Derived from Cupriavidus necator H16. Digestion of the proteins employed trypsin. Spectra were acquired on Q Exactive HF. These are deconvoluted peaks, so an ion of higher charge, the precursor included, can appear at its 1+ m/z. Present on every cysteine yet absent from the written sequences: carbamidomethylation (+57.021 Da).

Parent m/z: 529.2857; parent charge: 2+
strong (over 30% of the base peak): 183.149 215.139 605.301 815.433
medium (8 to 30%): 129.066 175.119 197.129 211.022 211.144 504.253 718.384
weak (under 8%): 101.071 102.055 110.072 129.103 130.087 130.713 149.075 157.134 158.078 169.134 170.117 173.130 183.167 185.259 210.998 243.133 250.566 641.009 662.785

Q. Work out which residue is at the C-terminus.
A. Arginine, i.e. R.

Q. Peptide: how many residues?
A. Peptide length = 9 residues.

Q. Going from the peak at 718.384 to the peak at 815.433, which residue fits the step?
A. Measured gap 97.049 versus residue mass 97.053: a match to proline (P).

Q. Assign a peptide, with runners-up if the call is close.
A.
* EIPITSQNR (confident)

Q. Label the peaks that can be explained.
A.
mz,ion
101.071,immonium Q
102.055,a1
175.119,y1
183.149,int IP-CO
211.144,int IP
215.139,a2
243.133,b2
504.253,y4
605.301,y5
718.384,y6
815.433,y7

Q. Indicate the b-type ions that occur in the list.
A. b2.